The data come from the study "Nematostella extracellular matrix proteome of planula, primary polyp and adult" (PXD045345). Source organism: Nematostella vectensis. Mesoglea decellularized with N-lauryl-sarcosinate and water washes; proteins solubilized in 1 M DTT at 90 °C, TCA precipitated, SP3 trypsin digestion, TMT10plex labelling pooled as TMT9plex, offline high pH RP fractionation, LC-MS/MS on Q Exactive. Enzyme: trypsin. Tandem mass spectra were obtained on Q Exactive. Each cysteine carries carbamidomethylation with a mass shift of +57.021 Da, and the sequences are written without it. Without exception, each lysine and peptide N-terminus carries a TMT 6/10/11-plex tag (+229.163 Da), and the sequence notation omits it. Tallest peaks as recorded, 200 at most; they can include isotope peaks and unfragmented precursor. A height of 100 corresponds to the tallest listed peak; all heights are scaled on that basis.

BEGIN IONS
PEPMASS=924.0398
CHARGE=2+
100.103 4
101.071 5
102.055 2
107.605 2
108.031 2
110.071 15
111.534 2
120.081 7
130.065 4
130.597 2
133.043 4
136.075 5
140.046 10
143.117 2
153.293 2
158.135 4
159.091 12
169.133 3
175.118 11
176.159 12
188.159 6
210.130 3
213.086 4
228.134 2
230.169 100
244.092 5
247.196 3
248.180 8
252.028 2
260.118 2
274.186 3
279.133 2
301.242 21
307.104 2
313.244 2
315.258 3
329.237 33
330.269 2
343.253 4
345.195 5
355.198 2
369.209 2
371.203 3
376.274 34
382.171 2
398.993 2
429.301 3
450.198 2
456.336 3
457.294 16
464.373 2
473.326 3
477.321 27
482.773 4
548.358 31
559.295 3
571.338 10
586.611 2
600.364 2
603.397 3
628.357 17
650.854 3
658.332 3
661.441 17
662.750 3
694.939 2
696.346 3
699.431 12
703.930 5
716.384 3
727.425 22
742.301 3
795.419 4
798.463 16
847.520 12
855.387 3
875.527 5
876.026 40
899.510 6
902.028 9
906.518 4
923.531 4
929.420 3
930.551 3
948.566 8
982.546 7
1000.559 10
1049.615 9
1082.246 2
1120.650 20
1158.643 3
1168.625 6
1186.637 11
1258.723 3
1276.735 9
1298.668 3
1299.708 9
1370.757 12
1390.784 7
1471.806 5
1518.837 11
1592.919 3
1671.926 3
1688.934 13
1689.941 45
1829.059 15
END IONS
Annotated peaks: 101.07: imm(Q) | 159.09: imm(W) | 228.13: int. GVA | 230.17: tag ion | 301.24: a1 | 329.24: b1 | 371.20: int. WLA | 376.27: y1 | 429.30: a2 | 457.29: b2 | 477.32: y2 | 548.36: y3 | 571.34: b3 | 600.36: a4 | 628.36: b4 | 661.44: y4 | 699.43: a5 | 727.43: b5 | 798.46: b6 | 847.52: y5 | 899.51: b7 | 930.55: y6-H2O | 948.57: y6 | 982.55: b8-H2O | 1000.56: b8 | 1049.62: y7 | 1120.65: y8 | 1158.64: a9 | 1168.63: b9-H2O | 1186.64: b9 | 1258.72: y10-H2O | 1276.74: y10 | 1299.71: b10 | 1370.76: b11 | 1390.78: y11 | 1471.81: b12 | 1518.84: y12
Assignment: VQNGVATTWLATK
P(correct): 99%
Modifications: only the fixed ones
Backbone bonds with an ion: 12 of 12
Precursor neutral mass: 1846.065 Da
Residues whose order the peaks leave open: none